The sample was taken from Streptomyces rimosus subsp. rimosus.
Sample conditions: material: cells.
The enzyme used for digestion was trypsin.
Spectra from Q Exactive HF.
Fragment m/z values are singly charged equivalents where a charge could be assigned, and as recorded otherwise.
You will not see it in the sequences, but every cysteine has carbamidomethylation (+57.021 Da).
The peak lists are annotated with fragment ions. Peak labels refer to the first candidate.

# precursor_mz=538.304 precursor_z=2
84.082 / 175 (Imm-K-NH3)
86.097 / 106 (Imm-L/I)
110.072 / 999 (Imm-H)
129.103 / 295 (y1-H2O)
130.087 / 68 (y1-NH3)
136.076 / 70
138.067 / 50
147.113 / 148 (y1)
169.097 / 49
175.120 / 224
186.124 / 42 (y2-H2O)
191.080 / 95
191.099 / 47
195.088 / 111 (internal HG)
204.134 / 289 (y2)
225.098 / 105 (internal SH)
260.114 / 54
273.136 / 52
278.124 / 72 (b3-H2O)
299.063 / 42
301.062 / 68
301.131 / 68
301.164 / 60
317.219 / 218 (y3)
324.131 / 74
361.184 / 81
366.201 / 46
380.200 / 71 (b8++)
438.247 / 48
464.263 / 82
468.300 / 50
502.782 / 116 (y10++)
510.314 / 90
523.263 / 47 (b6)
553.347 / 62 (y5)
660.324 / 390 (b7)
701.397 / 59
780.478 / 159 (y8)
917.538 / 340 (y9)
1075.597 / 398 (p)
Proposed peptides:
1. ASHGAVHVLGK (confidence 0.99)
PTMs: none; Protein's organism: Streptomyces rimosus; Measured neutral mass: 1074.593 Da